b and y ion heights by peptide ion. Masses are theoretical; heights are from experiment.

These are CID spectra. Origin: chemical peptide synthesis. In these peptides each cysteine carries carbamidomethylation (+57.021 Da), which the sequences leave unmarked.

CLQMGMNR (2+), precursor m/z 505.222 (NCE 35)
736.323:100 [y6]
477.224:54 [y4]
608.264:51 [y5]
274.122:35 [b2]
402.181:31 [b3]
533.221:13 [b4]
289.162:10 [y2]
420.202:7 [y3]
721.283:6 [b6]
239.116:4 [y4^2+]
175.119:3 [y1]
368.665:3 [y6^2+]
590.242:3 [b5]
835.326:3 [b7]
849.407:3 [y7]

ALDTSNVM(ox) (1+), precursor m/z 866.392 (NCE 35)
701.346:100 [b7]
567.244:22 [y5]
602.278:12 [b6]
466.197:9 [y4]
682.271:8 [y6]
379.165:6 [y3]
265.122:2 [y2]
401.203:2 [b4]
488.235:1 [b5]